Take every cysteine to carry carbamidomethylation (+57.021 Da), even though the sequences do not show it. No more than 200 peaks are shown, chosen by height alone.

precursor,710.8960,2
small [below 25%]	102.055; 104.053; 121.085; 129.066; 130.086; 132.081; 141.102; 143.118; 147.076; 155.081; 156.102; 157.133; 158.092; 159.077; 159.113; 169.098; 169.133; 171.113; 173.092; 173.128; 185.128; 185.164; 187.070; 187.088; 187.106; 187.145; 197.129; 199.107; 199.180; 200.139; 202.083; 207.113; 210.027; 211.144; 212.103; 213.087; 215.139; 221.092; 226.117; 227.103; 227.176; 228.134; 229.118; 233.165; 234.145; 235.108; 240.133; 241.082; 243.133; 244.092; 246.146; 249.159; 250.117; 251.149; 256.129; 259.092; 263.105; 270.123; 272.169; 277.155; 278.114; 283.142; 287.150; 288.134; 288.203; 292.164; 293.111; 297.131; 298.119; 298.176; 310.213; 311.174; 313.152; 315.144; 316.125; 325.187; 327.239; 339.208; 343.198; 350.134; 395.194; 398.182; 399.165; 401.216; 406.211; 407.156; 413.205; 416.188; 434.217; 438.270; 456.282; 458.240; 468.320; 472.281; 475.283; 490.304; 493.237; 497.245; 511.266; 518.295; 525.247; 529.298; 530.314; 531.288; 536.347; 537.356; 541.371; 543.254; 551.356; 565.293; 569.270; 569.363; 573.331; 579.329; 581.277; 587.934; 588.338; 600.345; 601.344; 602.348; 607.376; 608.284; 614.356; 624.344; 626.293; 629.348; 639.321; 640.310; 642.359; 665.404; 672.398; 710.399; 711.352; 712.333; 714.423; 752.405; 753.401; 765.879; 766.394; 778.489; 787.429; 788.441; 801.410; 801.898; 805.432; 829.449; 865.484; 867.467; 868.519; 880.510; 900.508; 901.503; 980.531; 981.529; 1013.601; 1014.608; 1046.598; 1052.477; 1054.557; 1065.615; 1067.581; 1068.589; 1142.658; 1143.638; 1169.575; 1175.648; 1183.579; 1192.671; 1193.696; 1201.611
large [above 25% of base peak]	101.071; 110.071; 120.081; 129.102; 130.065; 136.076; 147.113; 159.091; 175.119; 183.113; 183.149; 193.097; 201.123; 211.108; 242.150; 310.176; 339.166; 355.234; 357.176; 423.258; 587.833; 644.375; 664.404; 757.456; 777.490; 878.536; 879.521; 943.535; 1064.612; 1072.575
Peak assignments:
147.11: y1
310.18: y2
423.26: y3
536.35: y4
607.38: y5
664.40: y6
777.49: y7
878.54: y8
1064.61: y9
1192.67: y10
229.12: b2
357.18: b3
543.25: b4
129.10: y1-H2O
130.09: y1-NH3
292.16: y2-H2O
1046.60: y9-H2O
1175.65: y10-NH3
587.83: y10-H2O++
211.11: b2-H2O
339.17: b3-H2O
525.25: b4-H2O
626.29: b5-H2O
980.53: b9-H2O
102.06: a1
201.12: a2
129.07: int GA
143.12: int LG-CO
157.13: int AI-CO
171.11: int LG
185.13: int AI
187.15: int TL-CO
197.13: int TL-H2O
199.18: int IL-CO
200.14: int VQ-CO
215.14: int TL
227.18: int IL
228.13: int VQ
242.15: int LGA
249.16: int LY-CO
270.12: int WT-H2O
277.16: int LY
287.15: int QW-CO
288.13: int WT
315.14: int QW
343.20: int TLGA
355.23: int LGAI
401.22: int WTL
458.24: int WTLG
101.07: Imm-Q
136.08: Imm-Y
159.09: Imm-W
588.34: y10-H2O++ 13C
665.40: y6 13C
778.49: y7 13C
981.53: b9-H2O 13C
1065.62: y9 13C
Possible identities:
#1 EVQWTLGAILYK, near certain
Modified residues: none | Molecular formula: C68H105N15O18 | Monoisotopic mass: 1419.7762 Da | Precursor error: +0.9 ppm | Bond coverage: 10 of 11 | Source protein: Ectonucleoside triphosphate diphosphohydrolase 7 (Entpd7, Q3TCT4) | Location: 510-521 | Observed mass: 1419.777 Da

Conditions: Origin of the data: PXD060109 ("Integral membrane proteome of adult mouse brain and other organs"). The sample comes from Mus musculus. Experimental condition: genotype: wild type; material: intestine; extract: integral membrane fraction (carbonate-extracted); time: adult. enzyme=trypsin.